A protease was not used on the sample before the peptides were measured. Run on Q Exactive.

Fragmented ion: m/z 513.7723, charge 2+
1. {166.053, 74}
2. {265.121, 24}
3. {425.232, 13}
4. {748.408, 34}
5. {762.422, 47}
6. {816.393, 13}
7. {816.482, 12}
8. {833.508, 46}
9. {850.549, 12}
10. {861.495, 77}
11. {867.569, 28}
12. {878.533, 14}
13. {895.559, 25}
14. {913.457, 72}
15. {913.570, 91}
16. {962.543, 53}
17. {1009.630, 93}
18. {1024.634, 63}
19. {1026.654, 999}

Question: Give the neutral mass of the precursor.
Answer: With 1.00728 as the proton mass, (m/z − 1.00728) × 2 = 1025.530 Da.

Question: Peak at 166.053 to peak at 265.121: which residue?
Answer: The match is valine (V): gap 99.068, residue mass 99.068.

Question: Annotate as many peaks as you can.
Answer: 166.053 y1 +M(ox), 265.121 y2 +V, 816.393 y7, 913.457 y8 +P, 762.422 b7, 861.495 b8 +V

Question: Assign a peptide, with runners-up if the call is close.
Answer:
  LPKHATNVM(ox) (firm)

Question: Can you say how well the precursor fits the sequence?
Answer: The error is -2.7 ppm, given a calculated m/z of 513.7737.

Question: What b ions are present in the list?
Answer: b7 and b8.

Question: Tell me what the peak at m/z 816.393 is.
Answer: The peak at m/z 816.393 belongs to y7, i.e. the last 7 residues (KHATNVM), charge 1+.

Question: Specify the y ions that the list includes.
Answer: y1, y2, y7 and y8.